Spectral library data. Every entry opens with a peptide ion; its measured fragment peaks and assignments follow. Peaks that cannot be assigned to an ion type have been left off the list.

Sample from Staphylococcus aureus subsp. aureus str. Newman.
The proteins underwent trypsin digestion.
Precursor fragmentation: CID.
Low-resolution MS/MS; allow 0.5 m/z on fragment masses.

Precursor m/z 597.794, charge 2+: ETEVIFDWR
342.2 / 120 (b3-H2O+)
360.2 / 41 (b3+)
361.2 / 149 (y2+)
441.2 / 379 (b4-H2O+)
476.3 / 200 (y3+)
554.3 / 401 (b5-H2O+)
572.3 / 131 (b5+)
588.7 / 83 (prec-H2O++)
623.4 / 999 (y4+)
701.5 / 77 (b6-H2O+)
736.5 / 689 (y5+)
834.5 / 56 (b7+)
835.5 / 124 (y6+)
964.6 / 77 (y7+)
Estimated probability: 99%